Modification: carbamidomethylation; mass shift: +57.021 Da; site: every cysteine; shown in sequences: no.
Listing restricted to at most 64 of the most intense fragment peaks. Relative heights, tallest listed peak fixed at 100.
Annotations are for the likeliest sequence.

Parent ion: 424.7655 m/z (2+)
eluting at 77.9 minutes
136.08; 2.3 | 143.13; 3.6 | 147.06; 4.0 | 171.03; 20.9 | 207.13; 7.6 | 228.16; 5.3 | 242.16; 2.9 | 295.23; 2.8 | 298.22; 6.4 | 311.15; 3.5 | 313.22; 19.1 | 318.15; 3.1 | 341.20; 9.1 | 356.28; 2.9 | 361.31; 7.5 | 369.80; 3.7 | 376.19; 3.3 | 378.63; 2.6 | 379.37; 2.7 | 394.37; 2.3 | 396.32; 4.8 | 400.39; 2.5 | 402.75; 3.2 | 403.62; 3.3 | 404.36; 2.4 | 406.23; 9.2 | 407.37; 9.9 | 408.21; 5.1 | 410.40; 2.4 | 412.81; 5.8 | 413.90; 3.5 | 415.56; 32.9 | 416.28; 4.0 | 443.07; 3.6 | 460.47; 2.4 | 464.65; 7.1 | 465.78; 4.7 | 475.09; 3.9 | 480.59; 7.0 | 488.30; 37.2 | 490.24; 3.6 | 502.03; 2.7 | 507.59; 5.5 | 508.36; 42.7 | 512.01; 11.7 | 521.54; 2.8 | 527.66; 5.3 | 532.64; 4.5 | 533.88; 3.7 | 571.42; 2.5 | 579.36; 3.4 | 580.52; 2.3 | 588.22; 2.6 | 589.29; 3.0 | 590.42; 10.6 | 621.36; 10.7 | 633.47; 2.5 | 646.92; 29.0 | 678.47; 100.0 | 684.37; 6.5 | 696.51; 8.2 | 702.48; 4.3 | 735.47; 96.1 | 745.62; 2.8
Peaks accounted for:
147.06 y1+ +K
361.31 y3+ +TI
508.36 y4+ +F
621.36 y5+ +I
678.47 y6+ +G
735.47 y7+ +G
171.03 b2+ +LG
228.16 b3+ +G
341.20 b4+ +I
488.30 b5+ +F
589.29 b6+ +T
702.48 b7+ +I
571.42 b6-H2O+
684.37 b7-H2O+
143.13 a2+
313.22 a4+
415.56 precursor-H2O++
Candidates:
1) LGGIFTIK - confident
Mods: none
Molecular formula: C41H69N9O10
Intensity explained: 64%
Source protein: Uncharacterized protein (NWMN_2558, A0A0H3KFD5)
Location: 192-199
Organism: Staphylococcus aureus

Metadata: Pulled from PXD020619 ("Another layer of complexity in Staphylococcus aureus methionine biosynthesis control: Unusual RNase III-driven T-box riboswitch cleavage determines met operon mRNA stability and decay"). Species sampled: Staphylococcus aureus subsp. aureus str. Newman. Proteins were proteolysed with trypsin. Note that fragmentation was by CID. Fragment masses are of low resolution, good to about 0.5 m/z.